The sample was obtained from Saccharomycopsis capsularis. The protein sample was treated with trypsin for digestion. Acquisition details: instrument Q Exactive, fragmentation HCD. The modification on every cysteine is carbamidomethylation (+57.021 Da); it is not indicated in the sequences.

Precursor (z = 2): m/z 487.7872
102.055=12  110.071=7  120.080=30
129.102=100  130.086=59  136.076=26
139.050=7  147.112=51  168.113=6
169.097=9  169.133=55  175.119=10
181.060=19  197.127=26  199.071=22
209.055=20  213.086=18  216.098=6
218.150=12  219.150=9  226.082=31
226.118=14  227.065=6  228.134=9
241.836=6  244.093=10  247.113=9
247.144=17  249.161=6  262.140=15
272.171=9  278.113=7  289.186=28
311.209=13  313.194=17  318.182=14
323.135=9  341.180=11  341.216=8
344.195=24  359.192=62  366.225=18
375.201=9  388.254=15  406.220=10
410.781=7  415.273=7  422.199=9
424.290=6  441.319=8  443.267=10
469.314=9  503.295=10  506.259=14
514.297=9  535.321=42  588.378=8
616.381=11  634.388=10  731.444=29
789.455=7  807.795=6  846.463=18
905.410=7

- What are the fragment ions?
  147.112 is y1 +K, 262.140 is y2 +D, 359.192 is y3 +P, 506.259 is y4 +F, 789.455 is y7 +GLI, 846.463 is y8 +G, 469.314 is b5, 616.381 is b6 +F, 129.102 is y1-H2O, 130.086 is y1-NH3, 341.180 is y3-H2O, 168.113 is b2-H2O, 169.097 is b2-NH3, 226.118 is b3-NH3, 406.220 is b8-NH3++, 441.319 is a5, 228.134 is int. GGL, 341.216 is int. GGLI, 120.080 is Imm-F

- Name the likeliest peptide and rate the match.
  KGGLIFPDK, 0.99

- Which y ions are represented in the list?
  y1, y2, y3, y4, y7 and y8.

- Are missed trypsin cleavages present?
  The count is 1, after K1.